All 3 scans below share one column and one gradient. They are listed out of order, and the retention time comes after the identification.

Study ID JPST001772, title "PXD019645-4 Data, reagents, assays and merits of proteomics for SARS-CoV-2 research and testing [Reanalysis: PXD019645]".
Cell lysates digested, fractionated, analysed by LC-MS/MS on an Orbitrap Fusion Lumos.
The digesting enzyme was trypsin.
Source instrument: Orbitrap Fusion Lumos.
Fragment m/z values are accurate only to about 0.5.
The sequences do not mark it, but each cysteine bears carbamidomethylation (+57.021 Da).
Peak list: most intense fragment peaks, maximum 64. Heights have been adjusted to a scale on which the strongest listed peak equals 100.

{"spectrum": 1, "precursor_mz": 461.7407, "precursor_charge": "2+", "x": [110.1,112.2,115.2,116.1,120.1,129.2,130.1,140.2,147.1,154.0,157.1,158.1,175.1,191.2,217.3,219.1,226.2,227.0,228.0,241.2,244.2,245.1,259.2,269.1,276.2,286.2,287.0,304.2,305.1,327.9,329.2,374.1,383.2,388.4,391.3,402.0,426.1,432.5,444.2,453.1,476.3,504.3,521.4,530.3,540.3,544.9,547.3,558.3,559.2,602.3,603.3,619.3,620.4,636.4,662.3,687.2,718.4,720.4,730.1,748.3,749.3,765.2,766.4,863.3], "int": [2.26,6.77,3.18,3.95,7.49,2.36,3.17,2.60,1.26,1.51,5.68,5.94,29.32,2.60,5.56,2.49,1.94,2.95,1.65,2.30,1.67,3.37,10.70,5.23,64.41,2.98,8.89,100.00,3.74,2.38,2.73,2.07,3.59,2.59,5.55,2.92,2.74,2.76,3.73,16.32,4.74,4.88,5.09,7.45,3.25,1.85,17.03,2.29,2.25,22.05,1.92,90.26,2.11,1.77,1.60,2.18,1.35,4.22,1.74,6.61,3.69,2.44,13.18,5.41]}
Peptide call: RFSLDER
Confidence: almost certain
Interpreted peaks:
- 304.2: b2 or y2
- 619.3: y5
- 276.2: a2
- 175.1: y1
- 602.3: b5-NH3 or y5-NH3
- 766.4: y6
- 287.0: y2-NH3 or b2-NH3
- 120.1: imm F
- 158.1: y1-NH3
- 157.1: y1-H2O
- 391.3: b3
- 504.3: b4
- 476.3: a4
- 720.4: a6
- 129.2: a1
- 620.4: y5 iso1
- 374.1: b3-NH3
Recorded at 5.2 min

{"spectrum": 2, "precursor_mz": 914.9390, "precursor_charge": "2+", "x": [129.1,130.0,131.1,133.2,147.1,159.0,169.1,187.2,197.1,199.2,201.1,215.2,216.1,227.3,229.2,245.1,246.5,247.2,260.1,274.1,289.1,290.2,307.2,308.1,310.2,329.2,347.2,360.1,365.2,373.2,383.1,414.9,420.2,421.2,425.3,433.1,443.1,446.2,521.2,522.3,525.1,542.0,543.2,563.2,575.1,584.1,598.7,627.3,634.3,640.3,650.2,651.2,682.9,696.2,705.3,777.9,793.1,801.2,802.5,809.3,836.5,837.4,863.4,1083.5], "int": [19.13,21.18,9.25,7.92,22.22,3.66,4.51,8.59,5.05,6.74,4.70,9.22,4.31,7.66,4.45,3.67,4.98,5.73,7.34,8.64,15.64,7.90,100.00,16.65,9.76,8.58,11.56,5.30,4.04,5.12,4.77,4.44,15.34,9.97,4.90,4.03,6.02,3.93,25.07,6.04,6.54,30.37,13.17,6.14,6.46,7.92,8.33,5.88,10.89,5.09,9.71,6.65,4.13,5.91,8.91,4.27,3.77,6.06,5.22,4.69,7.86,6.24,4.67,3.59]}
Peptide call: ERNYSWMDIITICK
Confidence: almost certain
Interpreted peaks:
- 307.2: y2
- 542.0: b8²⁺
- 521.2: y4
- 147.1: y1
- 130.0: y1-NH3
- 129.1: y1-H2O
- 289.1: y2-H2O
- 420.2: y3
- 634.3: y5
- 650.2: b5
- 705.3: b11²⁺
- 836.5: b6
- 563.2: b4
- 522.3: y4 iso1
- 383.1: b3-NH3
- 159.0: imm W
Recorded at 13.5 min

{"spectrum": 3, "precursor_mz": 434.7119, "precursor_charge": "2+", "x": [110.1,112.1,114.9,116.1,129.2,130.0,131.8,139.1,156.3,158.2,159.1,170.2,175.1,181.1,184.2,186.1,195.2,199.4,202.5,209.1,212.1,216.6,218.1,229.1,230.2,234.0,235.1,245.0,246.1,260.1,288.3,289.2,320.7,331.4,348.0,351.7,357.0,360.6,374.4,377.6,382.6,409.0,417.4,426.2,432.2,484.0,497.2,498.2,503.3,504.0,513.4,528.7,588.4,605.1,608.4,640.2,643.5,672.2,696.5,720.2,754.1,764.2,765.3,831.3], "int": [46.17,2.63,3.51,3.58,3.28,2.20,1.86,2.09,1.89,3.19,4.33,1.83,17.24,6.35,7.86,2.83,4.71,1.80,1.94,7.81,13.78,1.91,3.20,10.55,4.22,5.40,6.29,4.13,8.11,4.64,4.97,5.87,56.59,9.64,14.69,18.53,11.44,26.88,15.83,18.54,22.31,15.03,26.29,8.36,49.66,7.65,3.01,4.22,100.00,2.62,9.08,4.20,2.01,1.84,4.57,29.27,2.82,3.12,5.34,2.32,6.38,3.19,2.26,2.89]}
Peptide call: NNHAWAR
Confidence: almost certain
Interpreted peaks:
- 503.3: y4
- 320.7: y5²⁺
- 432.2: y3
- 110.1: imm H
- 640.2: y5
- 377.6: y6²⁺
- 175.1: y1
- 348.0: b3-H2O
- 212.1: b2-NH3
- 229.1: b2 or y2-NH3
- 246.1: y2
- 159.1: imm W
- 158.2: y1-NH3
Recorded at 2.4 min